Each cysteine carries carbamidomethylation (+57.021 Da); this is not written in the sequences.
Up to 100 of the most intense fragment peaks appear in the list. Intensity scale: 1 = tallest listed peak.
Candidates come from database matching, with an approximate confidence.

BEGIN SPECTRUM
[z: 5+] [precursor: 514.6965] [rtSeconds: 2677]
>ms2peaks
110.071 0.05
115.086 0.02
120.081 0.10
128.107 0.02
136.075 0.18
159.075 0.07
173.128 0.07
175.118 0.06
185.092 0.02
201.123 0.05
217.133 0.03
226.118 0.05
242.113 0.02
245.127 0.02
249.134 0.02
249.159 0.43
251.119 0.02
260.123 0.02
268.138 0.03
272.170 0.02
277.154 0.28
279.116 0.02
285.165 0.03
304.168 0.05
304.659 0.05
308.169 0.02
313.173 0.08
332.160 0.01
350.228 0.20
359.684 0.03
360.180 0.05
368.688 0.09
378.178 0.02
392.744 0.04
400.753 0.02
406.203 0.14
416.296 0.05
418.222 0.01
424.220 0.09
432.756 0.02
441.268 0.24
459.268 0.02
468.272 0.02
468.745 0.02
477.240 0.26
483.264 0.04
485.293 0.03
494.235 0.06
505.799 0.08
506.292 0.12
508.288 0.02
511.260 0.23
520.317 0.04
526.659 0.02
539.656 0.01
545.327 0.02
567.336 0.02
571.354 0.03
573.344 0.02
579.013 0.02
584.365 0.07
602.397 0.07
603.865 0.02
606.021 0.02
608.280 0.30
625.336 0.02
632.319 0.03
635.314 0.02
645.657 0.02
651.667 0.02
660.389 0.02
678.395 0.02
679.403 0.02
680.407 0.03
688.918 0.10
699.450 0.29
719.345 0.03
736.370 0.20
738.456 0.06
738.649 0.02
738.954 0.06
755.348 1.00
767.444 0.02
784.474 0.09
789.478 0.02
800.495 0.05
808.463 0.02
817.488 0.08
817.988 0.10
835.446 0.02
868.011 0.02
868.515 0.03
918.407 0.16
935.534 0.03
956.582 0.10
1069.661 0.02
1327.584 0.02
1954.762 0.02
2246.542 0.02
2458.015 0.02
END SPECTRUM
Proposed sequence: QRPEPQVTGTVGLHLGVTPSVIRK - confident, 99%
Mods: none; Calculated mass: 2568.4500 Da; Measured neutral mass: 2568.446 Da; Residues the ladder does not order: Q1-R2, P3-E4, G9-T10, G12-L13, G16-V17, S20-V21, I22-K24
Assignments: imm. H at 110.071, internal TGT-H2O at 242.113, internal TGT at 260.123, b2-NH3+ at 268.138, b2+ at 285.165, b5++ at 304.659, internal GLH at 308.169, y6++ at 350.228, b6-H2O++ at 359.684, b6-NH3++ at 360.180, b6++ at 368.688, y7++ at 400.753, y3+ at 416.296, b7++ at 418.222, b8++ at 468.745, a4+ at 483.264, b4-NH3+ at 494.235, b4+ at 511.260, y16+++ at 545.327, y17+++ at 579.013, y5+ at 602.397, y11++ at 603.865, y13-NH3++ at 680.407, y13++ at 688.918, y6+ at 699.450, b6-NH3+ at 719.345, b6+ at 736.370, y14++ at 738.456, y14++ isotope at 738.954, y7+ at 800.495, y16++ at 817.488, y16++ isotope at 817.988, b7+ at 835.446, y17++ at 868.011, y17++ isotope at 868.515, y9+ at 956.582, y10+ at 1069.661

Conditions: Material from Homo sapiens was analysed. Digestion enzyme: trypsin. Fragmentation: HCD.